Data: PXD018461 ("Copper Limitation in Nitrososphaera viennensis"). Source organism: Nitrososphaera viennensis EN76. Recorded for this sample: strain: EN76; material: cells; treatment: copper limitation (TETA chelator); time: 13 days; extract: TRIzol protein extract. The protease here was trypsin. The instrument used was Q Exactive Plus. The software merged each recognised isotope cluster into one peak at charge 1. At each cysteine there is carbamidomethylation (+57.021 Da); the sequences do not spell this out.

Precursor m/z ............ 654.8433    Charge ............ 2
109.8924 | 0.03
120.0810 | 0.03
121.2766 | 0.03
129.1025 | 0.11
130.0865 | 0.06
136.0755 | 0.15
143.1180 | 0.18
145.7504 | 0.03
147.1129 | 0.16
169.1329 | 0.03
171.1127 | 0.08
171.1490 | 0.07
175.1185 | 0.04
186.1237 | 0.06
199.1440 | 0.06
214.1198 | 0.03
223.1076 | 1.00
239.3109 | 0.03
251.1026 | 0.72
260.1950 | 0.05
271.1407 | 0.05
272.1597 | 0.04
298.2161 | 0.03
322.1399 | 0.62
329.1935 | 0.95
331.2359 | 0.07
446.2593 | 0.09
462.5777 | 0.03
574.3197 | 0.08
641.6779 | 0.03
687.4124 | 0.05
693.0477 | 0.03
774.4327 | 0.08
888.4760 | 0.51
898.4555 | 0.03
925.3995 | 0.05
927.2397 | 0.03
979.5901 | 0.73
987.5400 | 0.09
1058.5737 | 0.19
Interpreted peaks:
147.11  y1
260.20  y2
331.24  y3
446.26  y4
574.32  y5
687.41  y6
774.43  y7
888.48  y8
987.54  y9
1058.57  y10
251.10  b2
322.14  b3
129.10  y1-H2O
130.09  y1-NH3
223.11  a2
143.12  internal AV-CO
171.11  internal AV
186.12  internal VN-CO
214.12  internal VN
136.08  Y immonium
What it could be: {"SYAVNSIQDALK": "secure, 99%"}
Modifications: none; Chemical formula: C57H93N15O20; Calculated monoisotopic mass: 1307.6721 Da; Precursor error: -0.1 ppm; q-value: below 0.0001; Protein: Carbamoyl phosphate synthase arginine-specific large chain (carB, A0A060HEI9); Location: 83-94; Observed mass: 1307.672 Da